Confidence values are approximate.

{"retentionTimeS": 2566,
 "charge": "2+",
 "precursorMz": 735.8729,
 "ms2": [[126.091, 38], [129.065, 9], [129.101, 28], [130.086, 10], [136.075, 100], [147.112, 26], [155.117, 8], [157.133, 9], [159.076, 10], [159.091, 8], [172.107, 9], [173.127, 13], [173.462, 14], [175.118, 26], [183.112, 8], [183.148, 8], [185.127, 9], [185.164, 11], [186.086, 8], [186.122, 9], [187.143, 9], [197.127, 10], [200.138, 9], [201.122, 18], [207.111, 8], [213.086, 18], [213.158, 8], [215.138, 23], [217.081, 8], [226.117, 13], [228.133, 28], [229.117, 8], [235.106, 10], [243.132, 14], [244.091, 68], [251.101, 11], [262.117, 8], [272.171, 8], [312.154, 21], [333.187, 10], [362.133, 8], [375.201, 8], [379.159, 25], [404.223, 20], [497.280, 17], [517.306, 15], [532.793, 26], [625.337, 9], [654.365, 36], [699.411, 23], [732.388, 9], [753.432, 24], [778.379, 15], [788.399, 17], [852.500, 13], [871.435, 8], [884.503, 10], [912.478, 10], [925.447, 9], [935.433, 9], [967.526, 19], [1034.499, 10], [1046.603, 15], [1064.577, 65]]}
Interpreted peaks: 175.118 [y1]; 333.187 [y3]; 404.223 [y4]; 517.306 [y5]; 654.365 [y6]; 753.432 [y7]; 852.500 [y8]; 967.526 [y9]; 1064.577 [y10]; 532.793 [y10(2+)]; 129.065 [b2]; 244.091 [b3]; 312.154 [internal PDV]; 136.075 [imm Y]
First choice: AGDYPDVVHLATGR, 99%
Modified residues: none; Theoretical neutral mass: 1469.7263 Da; Mass error: +3.4 ppm; Matched intensity: 41%; Precursor neutral mass: 1469.731 Da

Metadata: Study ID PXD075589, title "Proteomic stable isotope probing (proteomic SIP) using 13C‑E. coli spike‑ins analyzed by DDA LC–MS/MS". Experimental condition: organism: mouse gut microbiome with Escherichia coli spike-in; material: feces peptides spiked with E. coli peptides; treatment: 13C-labeled E. coli peptide spike-in; dose: 50 atom% 13C. Proteins were digested with trypsin. The spectra come from Orbitrap Fusion, and fragmentation was by HCD.